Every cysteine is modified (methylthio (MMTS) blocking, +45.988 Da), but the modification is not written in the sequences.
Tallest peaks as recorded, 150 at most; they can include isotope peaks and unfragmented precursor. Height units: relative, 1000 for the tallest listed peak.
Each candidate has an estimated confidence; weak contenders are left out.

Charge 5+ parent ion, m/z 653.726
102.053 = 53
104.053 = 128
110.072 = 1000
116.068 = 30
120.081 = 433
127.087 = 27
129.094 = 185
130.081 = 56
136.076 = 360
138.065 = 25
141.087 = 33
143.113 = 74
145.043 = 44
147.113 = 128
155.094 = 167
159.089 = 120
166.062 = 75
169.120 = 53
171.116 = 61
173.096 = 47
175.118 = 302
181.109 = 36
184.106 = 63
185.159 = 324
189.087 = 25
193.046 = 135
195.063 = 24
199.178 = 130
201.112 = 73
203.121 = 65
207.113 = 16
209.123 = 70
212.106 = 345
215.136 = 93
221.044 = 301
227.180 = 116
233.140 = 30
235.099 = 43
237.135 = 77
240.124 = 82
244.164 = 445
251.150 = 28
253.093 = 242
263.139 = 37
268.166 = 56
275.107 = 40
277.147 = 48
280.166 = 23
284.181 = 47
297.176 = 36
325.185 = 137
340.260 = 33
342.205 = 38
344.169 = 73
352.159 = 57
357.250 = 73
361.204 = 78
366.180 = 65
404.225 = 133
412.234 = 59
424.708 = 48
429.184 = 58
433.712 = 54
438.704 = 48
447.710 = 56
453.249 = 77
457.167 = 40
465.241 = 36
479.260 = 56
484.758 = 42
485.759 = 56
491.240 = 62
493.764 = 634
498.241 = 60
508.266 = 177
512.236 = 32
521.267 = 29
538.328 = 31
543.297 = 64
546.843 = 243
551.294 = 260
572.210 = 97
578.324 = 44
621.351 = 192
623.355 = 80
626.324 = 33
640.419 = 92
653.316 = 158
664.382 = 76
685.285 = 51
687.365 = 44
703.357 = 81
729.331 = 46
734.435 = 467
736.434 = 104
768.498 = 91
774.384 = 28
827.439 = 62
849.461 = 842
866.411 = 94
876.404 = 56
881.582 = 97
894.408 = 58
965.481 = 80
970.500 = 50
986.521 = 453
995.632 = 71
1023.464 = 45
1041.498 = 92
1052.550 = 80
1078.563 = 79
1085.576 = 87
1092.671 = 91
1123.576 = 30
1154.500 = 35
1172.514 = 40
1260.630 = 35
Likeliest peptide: ELTHHEFFMPGLVDTHIHAPQYLFAGTR
Posterior probability: 90%
Other possibilities: nothing close
PTMs: none
Chemical formula: C151H218N40O40S
Share of listed intensity explained: 28%
Bonds covered: 12 of 27
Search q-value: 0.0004
From protein: Guanine deaminase (GDA, A0A8V0YVA5)
Species: Gallus gallus
Observed mass: 3263.594 Da
Order not fixed by the main ion series: E1-F7, P10-H16, P20-Q21, A25-T27
Identified fragments: immonium H at 110.072, immonium F at 120.081, immonium Y at 136.076, y1 at 175.118, y5 at 551.294, y4 at 404.225, immonium M at 104.053, a7 at 866.411, a2 at 215.136, b8 at 1041.498, y9 at 1052.550, y6 at 664.382, y7 at 827.439, b7 at 894.408, int PGL at 268.166, b7-18 at 876.404, b7^2 at 447.710, a1 at 102.053, b7-18^2 at 438.704, b6-18 at 729.331, b8-18 at 1023.464, y12^2 at 687.365, b9 at 1172.514, b9-18 at 1154.500, y11 at 1260.630, b8-18^2 at 512.236, y10 at 1123.576

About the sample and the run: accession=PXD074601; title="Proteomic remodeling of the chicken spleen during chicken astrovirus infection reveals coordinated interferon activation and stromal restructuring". The biological material was derived from Gallus gallus. Proteins were digested with trypsin. MS instrument: Q Exactive.